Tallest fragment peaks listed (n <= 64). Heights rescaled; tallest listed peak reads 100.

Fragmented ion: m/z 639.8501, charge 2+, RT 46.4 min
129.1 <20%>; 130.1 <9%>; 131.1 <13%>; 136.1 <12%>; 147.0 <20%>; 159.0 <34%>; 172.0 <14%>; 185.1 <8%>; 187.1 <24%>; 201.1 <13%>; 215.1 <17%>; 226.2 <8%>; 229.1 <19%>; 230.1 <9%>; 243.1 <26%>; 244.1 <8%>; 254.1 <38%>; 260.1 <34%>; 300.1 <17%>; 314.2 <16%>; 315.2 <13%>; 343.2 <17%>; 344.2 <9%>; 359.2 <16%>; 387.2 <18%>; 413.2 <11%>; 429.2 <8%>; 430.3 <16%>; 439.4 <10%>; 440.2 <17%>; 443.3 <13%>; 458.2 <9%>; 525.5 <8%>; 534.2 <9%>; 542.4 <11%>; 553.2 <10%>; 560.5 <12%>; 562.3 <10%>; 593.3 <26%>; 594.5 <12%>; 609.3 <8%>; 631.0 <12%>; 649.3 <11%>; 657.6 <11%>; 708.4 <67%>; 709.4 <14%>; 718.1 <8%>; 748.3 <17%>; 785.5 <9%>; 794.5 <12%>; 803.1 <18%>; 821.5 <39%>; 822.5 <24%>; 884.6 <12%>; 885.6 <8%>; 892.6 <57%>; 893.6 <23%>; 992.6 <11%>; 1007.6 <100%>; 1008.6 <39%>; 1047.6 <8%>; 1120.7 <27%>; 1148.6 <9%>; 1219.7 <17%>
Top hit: GTLDALDYAVLK
Est. probability: 99%
Mods: none; Formula: C58H95N13O19; Theoretical neutral mass: 1277.6867 Da; Precursor mass error: -0.8 ppm; Share of listed intensity explained: 58%; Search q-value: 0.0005; Protein match: cellulase (Ccel_1655, B8I2L3); Position in protein: 91-102; Organism: Ruminiclostridium cellulolyticum
Peak identities: y_1-H2O+ at 129.1, a_2+ at 131.1, immonium Y at 136.1, y_1+ at 147.0, b_2+ at 159.0, b_3-H2O+ at 254.1, y_2+ at 260.1, y_3+ or a_4+ at 359.2, b_4+ at 387.2, y_4+ at 430.3, b_5-H2O+ at 440.2, b_5+ at 458.2, b_6-H2O+ at 553.2, y_5+ at 593.3, precursor-H2O++ at 631.0, y_6+ at 708.4, y_6+ isotope at 709.4, y_7+ at 821.5, y_7+ isotope at 822.5, y_8+ at 892.6, y_8+ isotope at 893.6, y_9+ at 1007.6, y_9+ isotope at 1008.6, y_10+ at 1120.7

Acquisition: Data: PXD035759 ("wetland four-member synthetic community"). Sample conditions: organism: Ruminiclostridium cellulolyticum + Desulfovibrio vulgaris + Methanospirillum hungatei + Methanosaeta concilii; strain: H10 + Hildenborough + JF-1 + GP6; material: cells (quad-culture cell pellet); medium: modified VM medium with 10 g/L cellulose. Proteins were cut into peptides with trypsin. Acquisition: HCD on LTQ Orbitrap Elite. The fragment scans are low resolution (about ±0.5 m/z).